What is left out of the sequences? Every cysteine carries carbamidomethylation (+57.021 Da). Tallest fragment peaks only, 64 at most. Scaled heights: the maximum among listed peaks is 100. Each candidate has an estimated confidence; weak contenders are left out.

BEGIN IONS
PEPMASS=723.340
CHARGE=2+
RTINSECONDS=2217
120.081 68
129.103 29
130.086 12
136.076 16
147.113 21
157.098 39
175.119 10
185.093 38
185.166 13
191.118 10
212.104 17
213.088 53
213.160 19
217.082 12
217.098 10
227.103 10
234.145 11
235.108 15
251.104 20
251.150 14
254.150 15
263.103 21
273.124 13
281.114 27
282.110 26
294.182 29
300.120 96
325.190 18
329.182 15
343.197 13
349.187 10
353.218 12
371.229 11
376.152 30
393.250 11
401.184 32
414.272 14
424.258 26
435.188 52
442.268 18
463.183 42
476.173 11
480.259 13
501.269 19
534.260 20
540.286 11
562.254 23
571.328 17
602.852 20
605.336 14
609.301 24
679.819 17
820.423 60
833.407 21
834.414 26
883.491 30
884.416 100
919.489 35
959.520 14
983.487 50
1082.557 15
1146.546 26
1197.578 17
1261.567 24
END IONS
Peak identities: 120.081 F immonium; 129.103 y1-H2O; 130.086 y1-NH3; 136.076 Y immonium; 147.113 y1; 157.098 a2; 185.093 b2; 213.088 int. PD; 282.110 b3-H2O; 294.182 y2; 300.120 b3; 376.152 int. PDY; 393.250 y3; 435.188 a4; 463.183 b4; 534.260 a5; 540.286 y4; 562.254 b5; 679.819 y11^2+; 820.423 y7-CH4SO; 884.416 y7; 919.489 y8-CH4SO; 983.487 y8; 1082.557 y9-CH4SO; 1146.546 y9; 1197.578 y10-CH4SO; 1261.567 y10
Best candidate: SPDYVSQEM(ox)VFK, 0.99
Chemical formula: C64H96N14O22S; Monoisotopic mass: 1444.6544 Da; Share of listed intensity explained: 61%; Source protein: Kinesin-like protein KIF16B (KIF16B, Q96L93); Residues: 69-80; Observed mass: 1444.665 Da; Residues the ladder does not order: S6-E8

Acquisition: This one is from Homo sapiens. Digestion protease: trypsin. The technique used to fragment the peptides was HCD.